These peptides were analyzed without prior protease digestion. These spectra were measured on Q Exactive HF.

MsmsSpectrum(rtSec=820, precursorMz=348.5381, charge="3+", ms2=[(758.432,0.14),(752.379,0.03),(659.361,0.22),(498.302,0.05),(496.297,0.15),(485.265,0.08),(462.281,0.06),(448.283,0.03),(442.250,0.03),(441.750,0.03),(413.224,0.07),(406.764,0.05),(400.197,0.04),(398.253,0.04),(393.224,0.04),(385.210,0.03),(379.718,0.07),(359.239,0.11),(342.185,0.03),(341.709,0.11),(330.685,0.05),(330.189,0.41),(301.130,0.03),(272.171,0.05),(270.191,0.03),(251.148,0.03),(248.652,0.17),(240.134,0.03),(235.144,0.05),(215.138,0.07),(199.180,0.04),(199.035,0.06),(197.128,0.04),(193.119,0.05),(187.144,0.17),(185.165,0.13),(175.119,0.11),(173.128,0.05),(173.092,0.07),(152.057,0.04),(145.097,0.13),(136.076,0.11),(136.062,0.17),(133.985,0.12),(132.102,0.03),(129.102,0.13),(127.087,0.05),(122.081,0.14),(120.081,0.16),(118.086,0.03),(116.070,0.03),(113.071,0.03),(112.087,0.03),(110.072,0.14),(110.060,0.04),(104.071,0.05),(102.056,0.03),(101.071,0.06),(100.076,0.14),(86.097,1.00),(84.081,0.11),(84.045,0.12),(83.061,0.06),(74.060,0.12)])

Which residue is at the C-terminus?
That is arginine (R).

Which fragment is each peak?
{"74.06": "Imm-T", "86.10": "Imm-L/I", "110.07": "Imm-H", "112.09": "Imm-R-NH3", "136.08": "Imm-Y", "145.10": "a2", "173.09": "b2", "175.12": "y1", "187.14": "internal TI-CO", "197.13": "internal TI-H2O", "215.14": "internal TI", "248.65": "y4^2", "251.15": "internal HL", "301.13": "internal YH", "359.24": "y3", "379.72": "y6^2", "400.20": "internal VYH", "496.30": "y4", "659.36": "y5", "758.43": "y6"}

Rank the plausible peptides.
1. ATIVYHLAR (99%)

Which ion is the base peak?
The peak at m/z 86.097 is the ion Imm-L/I, which here means the immonium ion of leucine or isoleucine.